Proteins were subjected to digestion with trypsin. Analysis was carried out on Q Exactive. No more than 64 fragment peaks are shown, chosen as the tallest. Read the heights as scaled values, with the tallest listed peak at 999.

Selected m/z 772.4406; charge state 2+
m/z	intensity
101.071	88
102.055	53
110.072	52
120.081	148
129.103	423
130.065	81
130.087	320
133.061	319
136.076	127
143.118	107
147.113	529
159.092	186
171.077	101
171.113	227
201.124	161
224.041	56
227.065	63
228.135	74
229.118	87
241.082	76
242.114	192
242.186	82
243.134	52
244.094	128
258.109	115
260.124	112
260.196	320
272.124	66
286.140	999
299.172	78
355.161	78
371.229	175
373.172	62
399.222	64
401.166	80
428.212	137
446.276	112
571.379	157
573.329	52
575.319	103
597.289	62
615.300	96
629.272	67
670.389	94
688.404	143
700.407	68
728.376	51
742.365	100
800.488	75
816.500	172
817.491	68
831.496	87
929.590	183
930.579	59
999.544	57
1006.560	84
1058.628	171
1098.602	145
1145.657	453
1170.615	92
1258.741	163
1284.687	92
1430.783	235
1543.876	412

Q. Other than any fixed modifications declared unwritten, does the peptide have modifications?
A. No, none.

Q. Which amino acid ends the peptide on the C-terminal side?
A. That is lysine (K).

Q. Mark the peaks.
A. 147.113 is y1 +K, 260.196 is y2 +L, 446.276 is y3 +W, 575.319 is y4 +E, 688.404 is y5 +L, 816.500 is y6 +K, 929.590 is y7 +L, 1058.628 is y8 +E, 1145.657 is y9 +S, 573.329 is y9++, 1258.741 is y10 +L, 1430.783 is y12 +GD, 171.113 is b2 +IG, 286.140 is b3 +D, 399.222 is b4 +L, 615.300 is b6 +SE, 728.376 is b7 +L, 1098.602 is b10 +KLE, 1284.687 is b11 +W, 129.103 is y1-H2O, 130.087 is y1-NH3, 242.186 is y2-H2O, 670.389 is y5-H2O, 597.289 is b6-H2O, 143.118 is a2, 371.229 is a4, 1543.876 is p, 201.124 is internal-LS, 229.118 is internal-DL, 243.134 is internal-EL, 373.172 is internal-GDLS, 102.055 is imm E, 159.092 is imm W

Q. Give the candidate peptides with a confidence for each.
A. IGDLSELKLEWLK
Confidence: firm, 99%

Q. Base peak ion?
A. Identity of m/z 286.140: b3 - the first 3 residues (IGD), charge 1+.

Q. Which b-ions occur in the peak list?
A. b2, b3, b4, b6, b7, b10 and b11.